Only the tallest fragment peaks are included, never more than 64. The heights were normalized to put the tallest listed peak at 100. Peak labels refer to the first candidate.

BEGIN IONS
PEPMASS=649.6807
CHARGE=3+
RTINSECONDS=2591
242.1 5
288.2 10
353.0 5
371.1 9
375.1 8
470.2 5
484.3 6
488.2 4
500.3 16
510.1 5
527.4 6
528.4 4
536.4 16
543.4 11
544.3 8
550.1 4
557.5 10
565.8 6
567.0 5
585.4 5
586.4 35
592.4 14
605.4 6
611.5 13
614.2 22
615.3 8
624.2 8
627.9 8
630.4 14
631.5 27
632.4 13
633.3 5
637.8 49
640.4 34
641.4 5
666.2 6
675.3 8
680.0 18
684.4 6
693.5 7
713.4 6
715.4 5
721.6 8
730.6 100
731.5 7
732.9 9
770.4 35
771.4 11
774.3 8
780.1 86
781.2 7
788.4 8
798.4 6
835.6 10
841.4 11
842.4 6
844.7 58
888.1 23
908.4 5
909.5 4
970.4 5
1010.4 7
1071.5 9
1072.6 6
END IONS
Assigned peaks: {"788.4": "y_7", "565.8": "y_10 2+", "630.4": "y_11 2+", "680.0": "y_12 2+", "730.6": "y_13 2+", "780.1": "y_14 2+", "844.7": "y_15 2+", "888.1": "y_16 2+", "592.4": "y_16 3+", "611.5": "y_17 3+", "488.2": "b_5", "527.4": "y_5-NH3", "770.4": "y_7-H2O", "835.6": "y_15-H2O 2+", "242.1": "b_3-H2O", "371.1": "b_4-H2O", "721.6": "y_13-H2O 2+ or b_14-H2O 2+", "771.4": "y_7-H2O iso1"}
Proposed peptides: {"DGSEVTVETLKEN[Deamidated]GLVKK": "85%"}
Modifications: deamidation on N13
Formula: C83H143N21O32
Theoretical neutral mass: 1946.0208 Da
Matched intensity: 48%
Bond coverage: 9 of 17
Neutral mass: 1946.020 Da

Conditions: enzyme=trypsin. Instrument and fragmentation method: LTQ Orbitrap Velos, CID. The fragment scans are low resolution (about ±0.5 m/z).